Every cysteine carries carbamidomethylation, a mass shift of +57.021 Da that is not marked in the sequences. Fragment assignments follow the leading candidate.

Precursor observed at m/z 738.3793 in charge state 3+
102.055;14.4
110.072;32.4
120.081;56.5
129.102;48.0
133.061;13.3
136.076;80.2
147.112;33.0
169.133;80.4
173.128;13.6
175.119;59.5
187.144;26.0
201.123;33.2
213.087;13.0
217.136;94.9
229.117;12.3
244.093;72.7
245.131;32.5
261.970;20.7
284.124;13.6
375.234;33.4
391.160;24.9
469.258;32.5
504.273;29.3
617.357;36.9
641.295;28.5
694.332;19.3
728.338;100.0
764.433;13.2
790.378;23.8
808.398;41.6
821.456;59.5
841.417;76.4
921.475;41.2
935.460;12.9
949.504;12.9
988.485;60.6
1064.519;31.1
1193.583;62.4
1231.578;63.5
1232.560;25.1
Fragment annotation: 1193.58 = y10; 175.12 = y1; 821.46 = y7; 120.08 = immonium F; 808.40 = b7; 921.48 = b8; 617.36 = y5; 375.23 = y3; 110.07 = immonium H; 1064.52 = y9; 504.27 = y4; 790.38 = b7-H2O; 102.06 = immonium E; 764.43 = y6; 949.50 = y8
Interpretation: LHDINSQLVEDQGFLESLR
Estimated confidence: 99%
Modified residues: none
Chemical formula: C96H153N27O33
Bonds covered: 11 of 18
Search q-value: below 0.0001
Protein match: AP complex subunit beta (TRIADDRAFT_57237, B3RYW3)
Residues the ladder does not order: L1-Q7, S17-L18

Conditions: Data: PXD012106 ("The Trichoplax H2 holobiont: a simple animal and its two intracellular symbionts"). This sample is of Trichoplax sp. H2 origin. The sample: material: whole animals. Digestion enzyme: trypsin. Instrument used: Q Exactive. Fragmentation used: HCD.